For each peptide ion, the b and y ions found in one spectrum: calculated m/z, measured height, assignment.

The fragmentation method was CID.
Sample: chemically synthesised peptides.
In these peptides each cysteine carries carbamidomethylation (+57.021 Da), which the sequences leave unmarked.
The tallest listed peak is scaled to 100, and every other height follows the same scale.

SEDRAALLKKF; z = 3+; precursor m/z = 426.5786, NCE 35
(166.086,60%) [y1],(211.642,2%) [y3²⁺],(217.082,20%) [b2],(244.609,2%) [b4²⁺],(268.184,13%) [y4²⁺],(280.127,3%) [b5²⁺],(294.181,38%) [y2],(315.646,9%) [b6²⁺],(324.726,16%) [y5²⁺],(332.109,5%) [b3]
(360.244,11%) [y6²⁺],(372.188,10%) [b7²⁺],(395.763,8%) [y7²⁺],(473.813,26%) [y8²⁺],(488.210,4%) [b4],(492.777,4%) [b9²⁺],(531.327,100%) [y9²⁺],(535.360,41%) [y4],(556.825,62%) [b10²⁺],(559.247,10%) [b5]
(595.848,24%) [y10²⁺],(630.284,45%) [b6],(648.444,17%) [y5],(719.481,2%) [y6],(743.368,21%) [b7],(856.452,10%) [b8],(984.547,8%) [b9]

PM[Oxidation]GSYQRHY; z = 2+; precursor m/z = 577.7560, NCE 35
(182.081,3%) [y1],(245.095,11%) [b2],(319.140,9%) [y2],(455.712,46%) [y7²⁺],(475.241,11%) [y3],(487.219,100%) [b8²⁺],(529.230,26%) [y8²⁺],(552.212,3%) [b5],(603.300,9%) [y4],(766.363,11%) [y5]
(836.372,14%) [b7],(853.395,6%) [y6],(910.417,49%) [y7],(973.431,3%) [b8]

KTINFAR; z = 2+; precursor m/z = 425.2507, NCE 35
(175.119,4%) [y1],(230.150,4%) [b2],(246.156,2%) [y2],(310.679,1%) [y5²⁺],(343.234,2%) [b3],(393.224,6%) [y3],(507.267,18%) [y4],(604.345,1%) [b5],(620.352,48%) [y5],(675.382,3%) [b6]
(721.399,100%) [y6]

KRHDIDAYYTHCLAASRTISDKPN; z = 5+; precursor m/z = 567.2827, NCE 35
(230.114,11%) [y2],(269.148,16%) [b4²⁺],(279.484,1%) [b7³⁺],(285.203,2%) [b2],(325.690,18%) [b5²⁺],(337.179,1%) [y6²⁺],(339.849,2%) [y9³⁺],(358.208,8%) [y3],(363.528,2%) [y10³⁺],(383.204,23%) [b6²⁺]
(387.703,1%) [y7²⁺],(388.193,2%) [b9³⁺],(418.722,12%) [b7²⁺],(422.262,3%) [b3],(424.902,2%) [y12³⁺],(465.754,2%) [y8²⁺],(467.562,13%) [b11³⁺],(473.235,7%) [y4],(478.245,9%) [y13³⁺],(500.254,16%) [b8²⁺]
(509.270,11%) [y9²⁺],(520.905,27%) [b12³⁺],(523.932,10%) [y14³⁺],(537.289,21%) [b4],(544.788,33%) [y10²⁺],(557.614,4%) [y15³⁺],(558.600,74%) [b13³⁺],(560.267,9%) [y5],(580.307,31%) [y11²⁺],(581.786,10%) [b9²⁺]
(582.279,8%) [b14³⁺],(605.958,9%) [b15³⁺],(611.969,13%) [y16³⁺],(632.309,16%) [b10²⁺],(634.969,4%) [b16³⁺],(636.849,42%) [y12²⁺],(650.373,5%) [b5],(666.323,54%) [y17³⁺],(673.352,6%) [y6],(687.002,6%) [b17³⁺]
(690.002,24%) [y18³⁺],(700.839,15%) [b11²⁺],(716.864,46%) [y13²⁺],(720.685,6%) [b18³⁺],(728.344,100%) [y19³⁺],(758.380,4%) [b19³⁺],(765.400,12%) [b6],(766.039,31%) [y20³⁺],(774.399,4%) [y7],(780.854,2%) [b12²⁺]
(785.394,17%) [y14²⁺],(787.390,3%) [b20³⁺],(804.381,4%) [y21³⁺],(825.733,9%) [b21³⁺],(836.437,11%) [b7],(837.396,5%) [b13²⁺],(850.068,2%) [y22³⁺],(868.431,1%) [b22³⁺],(872.915,2%) [b14²⁺],(900.782,3%) [b23³⁺]
(908.433,3%) [b15²⁺],(917.449,7%) [y16²⁺],(930.500,4%) [y8],(999.501,2%) [b8],(1034.500,2%) [y18²⁺]

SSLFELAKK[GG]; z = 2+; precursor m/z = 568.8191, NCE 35
(175.071,2%) [b2],(261.156,42%) [y1],(288.155,15%) [b3],(389.251,60%) [y2],(425.245,11%) [y6²⁺],(435.224,18%) [b4],(460.288,81%) [y3],(481.787,42%) [y7²⁺],(525.303,6%) [y8²⁺],(573.372,44%) [y4]
(677.350,22%) [b6],(702.414,100%) [y5],(748.388,29%) [b7],(849.483,78%) [y6],(876.483,13%) [b8],(962.567,8%) [y7]

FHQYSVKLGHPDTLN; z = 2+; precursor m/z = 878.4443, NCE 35
(285.135,24%) [b2],(413.193,25%) [b3],(462.219,2%) [y4],(530.782,3%) [b9²⁺],(547.304,1%) [y10²⁺],(559.272,51%) [y5],(576.257,11%) [b4],(599.312,7%) [b10²⁺],(663.289,11%) [b5],(672.351,2%) [y12²⁺]
(696.331,13%) [y6],(705.352,35%) [b12²⁺],(736.381,27%) [y13²⁺],(753.353,18%) [y7],(755.875,12%) [b13²⁺],(762.357,22%) [b6],(804.910,22%) [y14²⁺],(812.418,100%) [b14²⁺],(866.437,14%) [y8],(890.452,3%) [b7]
(994.532,26%) [y9],(1003.536,16%) [b8],(1060.557,14%) [b9],(1093.600,11%) [y10],(1180.632,23%) [y11],(1197.616,87%) [b10],(1343.695,18%) [y12],(1409.696,2%) [b12],(1471.754,11%) [y13]

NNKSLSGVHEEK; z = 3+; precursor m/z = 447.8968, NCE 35
(147.113,9%) [y1],(229.093,9%) [b2],(271.632,36%) [y4²⁺],(276.155,32%) [y2],(322.672,9%) [b6²⁺],(349.677,18%) [y6²⁺],(357.188,5%) [b3],(393.193,36%) [y7²⁺],(400.717,9%) [b8²⁺],(405.198,14%) [y3]
(469.246,18%) [b9²⁺],(493.251,55%) [y9²⁺],(533.767,100%) [b10²⁺],(542.257,41%) [y4],(557.304,55%) [b5],(598.289,41%) [b11²⁺],(614.320,23%) [y11²⁺],(698.347,18%) [y6],(701.358,9%) [b7],(785.379,14%) [y7]
(800.426,5%) [b8]

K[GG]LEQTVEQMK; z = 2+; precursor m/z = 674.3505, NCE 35
(278.153,8%) [y2],(356.229,27%) [b2],(357.693,4%) [b5²⁺],(406.212,10%) [y3],(407.227,1%) [b6²⁺],(485.272,29%) [b3],(535.254,29%) [y4],(535.777,6%) [b8²⁺],(601.298,2%) [b9²⁺],(613.330,10%) [b4]
(634.323,19%) [y5],(714.378,6%) [b5],(735.371,32%) [y6],(813.446,17%) [b6],(863.429,34%) [y7],(942.489,13%) [b7],(992.472,100%) [y8],(1070.548,12%) [b8],(1105.556,9%) [y9],(1201.588,13%) [b9]

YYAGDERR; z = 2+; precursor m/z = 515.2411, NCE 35
(175.119,55%) [y1],(288.148,10%) [y4²⁺],(316.659,6%) [y5²⁺],(327.134,48%) [b2],(331.220,77%) [y2],(352.178,35%) [y6²⁺],(398.171,32%) [b3],(428.185,18%) [b7²⁺],(433.709,42%) [y7²⁺],(455.193,6%) [b4]
(460.263,100%) [y3],(570.219,39%) [b5],(575.290,3%) [y4],(632.311,16%) [y5],(699.262,31%) [b6],(703.348,15%) [y6],(855.363,53%) [b7],(866.411,5%) [y7]